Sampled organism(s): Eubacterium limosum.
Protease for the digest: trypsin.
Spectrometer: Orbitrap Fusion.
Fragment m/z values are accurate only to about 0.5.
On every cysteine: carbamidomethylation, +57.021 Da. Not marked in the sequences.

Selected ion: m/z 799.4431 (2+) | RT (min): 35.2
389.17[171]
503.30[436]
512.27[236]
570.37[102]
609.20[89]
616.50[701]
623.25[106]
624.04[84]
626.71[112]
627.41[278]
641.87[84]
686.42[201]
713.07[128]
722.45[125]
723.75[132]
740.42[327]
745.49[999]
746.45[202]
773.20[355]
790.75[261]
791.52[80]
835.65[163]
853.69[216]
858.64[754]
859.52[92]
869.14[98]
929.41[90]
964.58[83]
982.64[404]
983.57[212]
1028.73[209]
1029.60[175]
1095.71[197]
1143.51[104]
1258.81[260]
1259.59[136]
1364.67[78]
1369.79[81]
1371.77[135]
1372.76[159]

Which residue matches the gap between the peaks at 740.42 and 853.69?
The step is 113.27; leucine or isoleucine (L/I) has residue mass 113.08 and matches it.

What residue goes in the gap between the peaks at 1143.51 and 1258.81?
The two peaks differ by 115.30; this matches aspartate (D), residue mass 115.03.

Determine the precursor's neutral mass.
The value is 1596.872 Da, the product of (m/z − 1.00728) and 2.

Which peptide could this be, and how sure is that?
ILIDDGLIELNVDR (prob. 0.99)

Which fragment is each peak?
| m/z | ion |
|---|---|
| 389.17 | y3 |
| 503.30 | y4 |
| 616.50 | y5 |
| 745.49 | y6 |
| 858.64 | y7 |
| 1028.73 | y9 |
| 1143.51 | y10 |
| 1258.81 | y11 |
| 1371.77 | y12 |
| 686.42 | y12++ |
| 570.37 | b5 |
| 627.41 | b6 |
| 740.42 | b7 |
| 853.69 | b8 |
| 982.64 | b9 |
| 1095.71 | b10 |
| 722.45 | b7-H2O |
| 835.65 | b8-H2O |
| 964.58 | b9-H2O |
| 790.75 | precursor-H2O++ |
| 746.45 | y6 isotope |
| 859.52 | y7 isotope |
| 983.57 | b9 isotope |

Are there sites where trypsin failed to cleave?
Missed cleavages: none.

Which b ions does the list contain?
b5, b6, b7, b8, b9 and b10.

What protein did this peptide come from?
Pyruvate kinase (B2M23_14070, A0AAC9QVP6), residues 121 to 134 (shared; other genes: 1).